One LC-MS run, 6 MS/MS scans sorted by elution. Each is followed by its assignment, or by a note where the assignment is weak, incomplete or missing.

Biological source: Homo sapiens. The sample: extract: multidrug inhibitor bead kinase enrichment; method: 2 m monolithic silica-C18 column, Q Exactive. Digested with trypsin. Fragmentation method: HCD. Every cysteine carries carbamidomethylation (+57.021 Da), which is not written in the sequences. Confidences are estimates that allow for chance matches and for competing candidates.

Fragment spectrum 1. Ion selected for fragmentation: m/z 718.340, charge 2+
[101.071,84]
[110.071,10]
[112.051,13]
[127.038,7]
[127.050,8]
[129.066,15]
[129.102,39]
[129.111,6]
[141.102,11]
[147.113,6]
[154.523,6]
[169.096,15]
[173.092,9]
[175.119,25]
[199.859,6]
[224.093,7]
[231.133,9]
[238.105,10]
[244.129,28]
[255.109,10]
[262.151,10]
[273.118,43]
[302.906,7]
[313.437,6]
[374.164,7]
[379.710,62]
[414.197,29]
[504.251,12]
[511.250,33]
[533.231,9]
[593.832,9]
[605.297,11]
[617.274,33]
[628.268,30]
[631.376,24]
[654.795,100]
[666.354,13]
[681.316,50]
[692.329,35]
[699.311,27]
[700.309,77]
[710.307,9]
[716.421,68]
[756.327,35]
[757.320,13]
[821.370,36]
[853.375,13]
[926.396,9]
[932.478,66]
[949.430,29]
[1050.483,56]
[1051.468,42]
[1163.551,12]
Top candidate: GSQITQQ[Deamidated]STNQSR
Match confidence: very high
PTMs: deamidation on Q7; Chemical formula: C55H94N20O25; Explained intensity: 31%; Organism: Homo sapiens; Neutral mass: 1434.665 Da
Peak labels:
[101.071,84] = imm. Q
[110.071,10] = n/a
[112.051,13] = n/a
[127.038,7] = n/a
[127.050,8] = b2-H2O
[129.066,15] = n/a
[129.102,39] = n/a
[129.111,6] = n/a
[141.102,11] = n/a
[147.113,6] = n/a
[154.523,6] = n/a
[169.096,15] = n/a
[173.092,9] = n/a
[175.119,25] = y1
[199.859,6] = n/a
[224.093,7] = n/a
[231.133,9] = n/a
[238.105,10] = n/a
[244.129,28] = n/a
[255.109,10] = b3-H2O
[262.151,10] = y2
[273.118,43] = b3
[302.906,7] = n/a
[313.437,6] = n/a
[374.164,7] = n/a
[379.710,62] = n/a
[414.197,29] = n/a
[504.251,12] = y4
[511.250,33] = n/a
[533.231,9] = n/a
[593.832,9] = n/a
[605.297,11] = y5
[617.274,33] = n/a
[628.268,30] = n/a
[631.376,24] = n/a
[654.795,100] = n/a
[666.354,13] = n/a
[681.316,50] = y12-NH3(2+)
[692.329,35] = y6
[699.311,27] = n/a
[700.309,77] = n/a
[710.307,9] = n/a
[716.421,68] = n/a
[756.327,35] = n/a
[757.320,13] = n/a
[821.370,36] = y7
[853.375,13] = n/a
[926.396,9] = n/a
[932.478,66] = n/a
[949.430,29] = y8
[1050.483,56] = y9
[1051.468,42] = n/a
[1163.551,12] = y10

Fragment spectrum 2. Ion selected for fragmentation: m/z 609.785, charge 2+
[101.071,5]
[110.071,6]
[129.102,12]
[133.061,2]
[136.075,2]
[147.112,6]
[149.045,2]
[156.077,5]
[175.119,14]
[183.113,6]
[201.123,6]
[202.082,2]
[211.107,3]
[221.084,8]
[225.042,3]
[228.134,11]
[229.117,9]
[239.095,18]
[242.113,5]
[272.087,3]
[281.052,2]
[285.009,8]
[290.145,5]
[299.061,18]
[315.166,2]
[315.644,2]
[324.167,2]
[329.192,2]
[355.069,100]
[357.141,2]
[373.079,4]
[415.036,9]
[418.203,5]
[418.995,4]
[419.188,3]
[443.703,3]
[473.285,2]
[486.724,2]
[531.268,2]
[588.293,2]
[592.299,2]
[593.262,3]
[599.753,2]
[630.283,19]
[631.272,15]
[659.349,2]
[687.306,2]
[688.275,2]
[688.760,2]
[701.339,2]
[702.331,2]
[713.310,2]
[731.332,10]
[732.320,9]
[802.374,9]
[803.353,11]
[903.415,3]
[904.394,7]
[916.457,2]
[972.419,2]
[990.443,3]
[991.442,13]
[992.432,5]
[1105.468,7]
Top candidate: IN[Deamidated]STATPDQDR
Match confidence: low
Also possible: INSTATPDQ[Deamidated]DR (low)
The site of the modification is ambiguous.
Organism: Homo sapiens; Neutral mass: 1217.555 Da
Peak labels for the leading candidate:
[101.071,5] = imm. Q
[110.071,6] = n/a
[129.102,12] = n/a
[133.061,2] = n/a
[136.075,2] = n/a
[147.112,6] = n/a
[149.045,2] = n/a
[156.077,5] = n/a
[175.119,14] = y1
[183.113,6] = n/a
[201.123,6] = a2
[202.082,2] = n/a
[211.107,3] = b2-H2O
[221.084,8] = n/a
[225.042,3] = n/a
[228.134,11] = n/a
[229.117,9] = b2
[239.095,18] = n/a
[242.113,5] = n/a
[272.087,3] = n/a
[281.052,2] = n/a
[285.009,8] = n/a
[290.145,5] = y2
[299.061,18] = n/a
[315.166,2] = n/a
[315.644,2] = y5(2+)
[324.167,2] = n/a
[329.192,2] = n/a
[355.069,100] = n/a
[357.141,2] = n/a
[373.079,4] = n/a
[415.036,9] = n/a
[418.203,5] = y3
[418.995,4] = n/a
[419.188,3] = n/a
[443.703,3] = y8-NH3(2+)
[473.285,2] = n/a
[486.724,2] = y9-H2O(2+)
[531.268,2] = n/a
[588.293,2] = n/a
[592.299,2] = n/a
[593.262,3] = n/a
[599.753,2] = n/a
[630.283,19] = y5
[631.272,15] = n/a
[659.349,2] = n/a
[687.306,2] = n/a
[688.275,2] = n/a
[688.760,2] = n/a
[701.339,2] = n/a
[702.331,2] = n/a
[713.310,2] = y6-H2O
[731.332,10] = y6
[732.320,9] = n/a
[802.374,9] = y7
[803.353,11] = n/a
[903.415,3] = y8
[904.394,7] = n/a
[916.457,2] = n/a
[972.419,2] = y9-H2O
[990.443,3] = y9
[991.442,13] = n/a
[992.432,5] = n/a
[1105.468,7] = y10

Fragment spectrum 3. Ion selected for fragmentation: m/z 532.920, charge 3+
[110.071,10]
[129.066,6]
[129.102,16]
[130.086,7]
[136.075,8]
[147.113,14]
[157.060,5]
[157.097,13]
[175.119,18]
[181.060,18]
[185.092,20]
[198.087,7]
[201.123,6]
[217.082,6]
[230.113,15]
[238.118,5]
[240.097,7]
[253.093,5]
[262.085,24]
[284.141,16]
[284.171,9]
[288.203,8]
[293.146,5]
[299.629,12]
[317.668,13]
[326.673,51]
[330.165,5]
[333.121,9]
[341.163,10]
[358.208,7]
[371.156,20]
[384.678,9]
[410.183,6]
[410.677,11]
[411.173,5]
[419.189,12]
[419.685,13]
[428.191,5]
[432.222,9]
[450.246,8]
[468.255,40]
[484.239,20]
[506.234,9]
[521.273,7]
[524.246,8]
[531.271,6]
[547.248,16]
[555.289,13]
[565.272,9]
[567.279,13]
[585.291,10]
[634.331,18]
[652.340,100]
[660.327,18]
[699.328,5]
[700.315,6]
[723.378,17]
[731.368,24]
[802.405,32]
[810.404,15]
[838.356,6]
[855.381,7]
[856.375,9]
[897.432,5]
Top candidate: PSADLTN[Deamidated]SSAPSPSHK
Match confidence: very high
PTMs: deamidation on N7; Chemical formula: C66H105N19O27; Explained intensity: 54%; Organism: Homo sapiens; Neutral mass: 1595.738 Da
Peak labels:
[110.071,10] = imm. H
[129.066,6] = n/a
[129.102,16] = y1-H2O
[130.086,7] = y1-NH3
[136.075,8] = n/a
[147.113,14] = y1
[157.060,5] = n/a
[157.097,13] = a2
[175.119,18] = n/a
[181.060,18] = n/a
[185.092,20] = b2
[198.087,7] = n/a
[201.123,6] = n/a
[217.082,6] = int. TN[Deamidated]
[230.113,15] = n/a
[238.118,5] = b3-H2O
[240.097,7] = n/a
[253.093,5] = n/a
[262.085,24] = n/a
[284.141,16] = n/a
[284.171,9] = y2
[288.203,8] = n/a
[293.146,5] = n/a
[299.629,12] = n/a
[317.668,13] = y6-H2O(2+)
[326.673,51] = y6(2+)
[330.165,5] = int. DLT
[333.121,9] = n/a
[341.163,10] = n/a
[358.208,7] = n/a
[371.156,20] = b4
[384.678,9] = n/a
[410.183,6] = n/a
[410.677,11] = n/a
[411.173,5] = n/a
[419.189,12] = n/a
[419.685,13] = n/a
[428.191,5] = n/a
[432.222,9] = n/a
[450.246,8] = y4-H2O
[468.255,40] = y4
[484.239,20] = b5
[506.234,9] = int. PSPSH
[521.273,7] = n/a
[524.246,8] = n/a
[531.271,6] = n/a
[547.248,16] = n/a
[555.289,13] = y5
[565.272,9] = n/a
[567.279,13] = b6-H2O
[585.291,10] = b6
[634.331,18] = y6-H2O
[652.340,100] = y6
[660.327,18] = n/a
[699.328,5] = n/a
[700.315,6] = b7
[723.378,17] = y7
[731.368,24] = n/a
[802.405,32] = n/a
[810.404,15] = y8
[838.356,6] = n/a
[855.381,7] = n/a
[856.375,9] = b9-H2O
[897.432,5] = n/a

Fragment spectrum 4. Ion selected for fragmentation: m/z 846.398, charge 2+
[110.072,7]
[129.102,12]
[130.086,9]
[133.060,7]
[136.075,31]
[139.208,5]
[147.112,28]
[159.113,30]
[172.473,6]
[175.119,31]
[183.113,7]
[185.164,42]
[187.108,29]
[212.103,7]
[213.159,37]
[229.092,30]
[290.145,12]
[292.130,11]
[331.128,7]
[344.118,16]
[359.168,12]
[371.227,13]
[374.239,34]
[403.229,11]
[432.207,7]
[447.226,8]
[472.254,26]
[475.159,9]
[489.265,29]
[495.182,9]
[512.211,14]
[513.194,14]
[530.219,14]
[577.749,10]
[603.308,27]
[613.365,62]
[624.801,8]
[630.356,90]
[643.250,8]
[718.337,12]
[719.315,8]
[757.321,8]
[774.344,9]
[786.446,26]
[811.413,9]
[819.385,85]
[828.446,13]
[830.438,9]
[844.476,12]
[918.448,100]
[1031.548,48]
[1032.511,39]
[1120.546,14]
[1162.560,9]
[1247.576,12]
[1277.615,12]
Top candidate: SVNNDMIVTDNN[Deamidated]GAVK
Match confidence: very high
PTMs: deamidation on N12; Chemical formula: C68H114N20O28S; Explained intensity: 49%; Organism: Homo sapiens; Neutral mass: 1690.781 Da
Peak labels:
[110.072,7] = n/a
[129.102,12] = y1-H2O
[130.086,9] = y1-NH3
[133.060,7] = n/a
[136.075,31] = n/a
[139.208,5] = n/a
[147.112,28] = y1
[159.113,30] = a2
[172.473,6] = n/a
[175.119,31] = n/a
[183.113,7] = n/a
[185.164,42] = n/a
[187.108,29] = b2
[212.103,7] = n/a
[213.159,37] = n/a
[229.092,30] = int. NN
[290.145,12] = n/a
[292.130,11] = n/a
[331.128,7] = n/a
[344.118,16] = int. NND
[359.168,12] = n/a
[371.227,13] = n/a
[374.239,34] = y4
[403.229,11] = n/a
[432.207,7] = n/a
[447.226,8] = n/a
[472.254,26] = n/a
[475.159,9] = int. NNDM
[489.265,29] = y5
[495.182,9] = n/a
[512.211,14] = b5-H2O
[513.194,14] = b5-NH3
[530.219,14] = b5
[577.749,10] = n/a
[603.308,27] = y6
[613.365,62] = n/a
[624.801,8] = n/a
[630.356,90] = n/a
[643.250,8] = b6-H2O
[718.337,12] = y7
[719.315,8] = n/a
[757.321,8] = b7-NH3
[774.344,9] = b7
[786.446,26] = n/a
[811.413,9] = n/a
[819.385,85] = y8
[828.446,13] = n/a
[830.438,9] = n/a
[844.476,12] = n/a
[918.448,100] = y9
[1031.548,48] = y10
[1032.511,39] = n/a
[1120.546,14] = n/a
[1162.560,9] = y11
[1247.576,12] = n/a
[1277.615,12] = y12
Apparently also in the isolation window: VIASAQSGM[Oxidation]SQPLLDR (2+), giving y1 (175.119) | b2 (213.159) | y2 (290.145) | b4 (371.227) | y3 (403.229) | y5 (613.365) | y9 (1032.511)

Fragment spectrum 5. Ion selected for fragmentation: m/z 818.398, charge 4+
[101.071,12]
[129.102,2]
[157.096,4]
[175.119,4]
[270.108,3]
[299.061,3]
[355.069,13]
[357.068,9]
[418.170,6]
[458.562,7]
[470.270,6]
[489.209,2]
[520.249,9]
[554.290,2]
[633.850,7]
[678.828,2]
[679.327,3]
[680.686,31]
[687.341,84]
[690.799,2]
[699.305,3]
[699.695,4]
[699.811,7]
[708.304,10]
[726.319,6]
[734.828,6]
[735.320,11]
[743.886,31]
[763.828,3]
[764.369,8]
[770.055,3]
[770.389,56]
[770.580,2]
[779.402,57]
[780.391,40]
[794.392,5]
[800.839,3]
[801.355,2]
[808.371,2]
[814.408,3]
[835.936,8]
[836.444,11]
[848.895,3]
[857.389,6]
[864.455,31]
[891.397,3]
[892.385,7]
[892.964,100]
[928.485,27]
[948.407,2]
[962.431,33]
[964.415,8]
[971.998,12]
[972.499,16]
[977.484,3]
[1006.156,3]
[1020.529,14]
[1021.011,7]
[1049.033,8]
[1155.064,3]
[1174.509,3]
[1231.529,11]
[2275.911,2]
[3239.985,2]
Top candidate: GAQGEPHDVAPN[Deamidated]GPSAGGLAIPQSSSSSSRPPTR
Match confidence: high
PTMs: deamidation on N12; Chemical formula: C135H216N44O51; Explained intensity: 79%; Organism: Homo sapiens; Neutral mass: 3269.563 Da
Peak labels:
[101.071,12] = a2
[129.102,2] = n/a
[157.096,4] = n/a
[175.119,4] = y1
[270.108,3] = int. PN[Deamidated]G
[299.061,3] = n/a
[355.069,13] = n/a
[357.068,9] = n/a
[418.170,6] = n/a
[458.562,7] = y13(3+)
[470.270,6] = y4
[489.209,2] = n/a
[520.249,9] = int. PHDVA
[554.290,2] = n/a
[633.850,7] = n/a
[678.828,2] = y13-NH3(2+)
[679.327,3] = y13-NH3(2+) isotope
[680.686,31] = y21(3+)
[687.341,84] = y13(2+)
[690.799,2] = n/a
[699.305,3] = b15-H2O(2+)
[699.695,4] = y22(3+)
[699.811,7] = n/a
[708.304,10] = b15(2+)
[726.319,6] = n/a
[734.828,6] = b16-H2O(2+)
[735.320,11] = b16-NH3(2+)
[743.886,31] = y14(2+)
[763.828,3] = b17-NH3(2+)
[764.369,8] = n/a
[770.055,3] = n/a
[770.389,56] = y24(3+)
[770.580,2] = n/a
[779.402,57] = y15(2+)
[780.391,40] = n/a
[794.392,5] = n/a
[800.839,3] = b18(2+)
[801.355,2] = n/a
[808.371,2] = n/a
[814.408,3] = n/a
[835.936,8] = y16(2+)
[836.444,11] = y16(2+) isotope
[848.895,3] = n/a
[857.389,6] = b19(2+)
[864.455,31] = y17(2+)
[891.397,3] = b9
[892.385,7] = n/a
[892.964,100] = y18(2+)
[928.485,27] = y19(2+)
[948.407,2] = n/a
[962.431,33] = b10
[964.415,8] = n/a
[971.998,12] = y20(2+)
[972.499,16] = y20(2+) isotope
[977.484,3] = n/a
[1006.156,3] = n/a
[1020.529,14] = y21(2+)
[1021.011,7] = n/a
[1049.033,8] = y22(2+)
[1155.064,3] = y24(2+)
[1174.509,3] = b12
[1231.529,11] = b13
[2275.911,2] = n/a
[3239.985,2] = n/a

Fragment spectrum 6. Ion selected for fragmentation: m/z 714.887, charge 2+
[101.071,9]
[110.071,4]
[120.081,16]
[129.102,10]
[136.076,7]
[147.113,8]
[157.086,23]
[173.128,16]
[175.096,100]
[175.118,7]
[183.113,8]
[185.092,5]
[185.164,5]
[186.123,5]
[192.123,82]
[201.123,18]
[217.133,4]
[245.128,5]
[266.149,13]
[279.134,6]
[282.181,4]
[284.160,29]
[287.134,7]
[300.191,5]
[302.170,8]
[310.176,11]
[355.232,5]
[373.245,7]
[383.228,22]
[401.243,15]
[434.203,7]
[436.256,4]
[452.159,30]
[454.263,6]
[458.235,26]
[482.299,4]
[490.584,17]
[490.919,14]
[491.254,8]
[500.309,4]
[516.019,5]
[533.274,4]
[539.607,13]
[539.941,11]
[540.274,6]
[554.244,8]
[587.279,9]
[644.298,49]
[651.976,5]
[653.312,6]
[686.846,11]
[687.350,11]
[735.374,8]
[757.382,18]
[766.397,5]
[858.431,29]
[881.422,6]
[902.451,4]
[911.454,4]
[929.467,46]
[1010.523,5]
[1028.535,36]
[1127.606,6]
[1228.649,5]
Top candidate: VTTVVATLGQ[Deamidated]GPER
Match confidence: very high
PTMs: deamidation on Q10; Chemical formula: C61H105N17O22; Explained intensity: 41%; Organism: Homo sapiens; Neutral mass: 1427.759 Da
Peak labels:
[101.071,9] = n/a
[110.071,4] = n/a
[120.081,16] = n/a
[129.102,10] = n/a
[136.076,7] = n/a
[147.113,8] = n/a
[157.086,23] = n/a
[173.128,16] = a2
[175.096,100] = n/a
[175.118,7] = y1
[183.113,8] = b2-H2O
[185.092,5] = n/a
[185.164,5] = n/a
[186.123,5] = n/a
[192.123,82] = n/a
[201.123,18] = b2
[217.133,4] = n/a
[245.128,5] = n/a
[266.149,13] = n/a
[279.134,6] = n/a
[282.181,4] = int. TVV-H2O
[284.160,29] = b3-H2O
[287.134,7] = y2-NH3
[300.191,5] = int. TVV
[302.170,8] = b3
[310.176,11] = n/a
[355.232,5] = n/a
[373.245,7] = n/a
[383.228,22] = b4-H2O
[401.243,15] = n/a
[434.203,7] = n/a
[436.256,4] = n/a
[452.159,30] = n/a
[454.263,6] = n/a
[458.235,26] = y4
[482.299,4] = b5-H2O
[490.584,17] = n/a
[490.919,14] = n/a
[491.254,8] = n/a
[500.309,4] = b5
[516.019,5] = n/a
[533.274,4] = n/a
[539.607,13] = n/a
[539.941,11] = n/a
[540.274,6] = n/a
[554.244,8] = n/a
[587.279,9] = y5
[644.298,49] = y6
[651.976,5] = n/a
[653.312,6] = n/a
[686.846,11] = n/a
[687.350,11] = n/a
[735.374,8] = n/a
[757.382,18] = y7
[766.397,5] = n/a
[858.431,29] = y8
[881.422,6] = n/a
[902.451,4] = n/a
[911.454,4] = y9-H2O
[929.467,46] = y9
[1010.523,5] = y10-H2O
[1028.535,36] = y10
[1127.606,6] = y11
[1228.649,5] = y12